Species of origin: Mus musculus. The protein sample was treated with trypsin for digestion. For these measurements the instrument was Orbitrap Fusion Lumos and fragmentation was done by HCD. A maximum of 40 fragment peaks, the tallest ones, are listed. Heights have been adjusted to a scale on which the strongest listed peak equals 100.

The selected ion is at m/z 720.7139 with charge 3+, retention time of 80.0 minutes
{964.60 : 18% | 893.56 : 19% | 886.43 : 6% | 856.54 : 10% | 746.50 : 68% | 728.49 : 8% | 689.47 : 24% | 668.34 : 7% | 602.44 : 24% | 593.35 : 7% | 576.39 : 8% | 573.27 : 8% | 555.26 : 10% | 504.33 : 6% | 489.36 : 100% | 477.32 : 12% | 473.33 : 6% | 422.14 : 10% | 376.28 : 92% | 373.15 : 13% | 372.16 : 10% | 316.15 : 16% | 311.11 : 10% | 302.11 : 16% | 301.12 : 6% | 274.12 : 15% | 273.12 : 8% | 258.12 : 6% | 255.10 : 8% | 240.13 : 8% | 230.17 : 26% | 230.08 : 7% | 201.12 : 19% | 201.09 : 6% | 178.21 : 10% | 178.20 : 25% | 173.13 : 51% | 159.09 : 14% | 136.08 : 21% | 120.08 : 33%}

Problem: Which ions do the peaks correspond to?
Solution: F immonium at 120.08; Y immonium at 136.08; W immonium at 159.09; a2 at 173.13; internal-AE at 201.09; b2 at 201.12; tag ion at 230.17; internal-WA at 258.12; internal-DW-CO at 274.12; internal-DW at 302.11; internal-YM[Oxidation] at 311.11; b3 at 316.15; internal-DWA at 373.15; y1 at 376.28; y2 at 489.36; b5-H2O at 555.26; b5 at 573.27; y3 at 602.44; b6-H2O at 668.34; y4 at 689.47; y5-H2O at 728.49; y5 at 746.50; b8 at 886.43; y6 at 893.56; y7 at 964.60

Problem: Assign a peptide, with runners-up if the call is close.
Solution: TVDWALAEYM[Oxidation]AFGSLLK[TMT6plex]
Estimated confidence: very strong
Could also be: none close

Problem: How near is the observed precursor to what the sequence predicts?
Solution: Compared with the calculated m/z (720.7131), the error amounts to +1.1 ppm.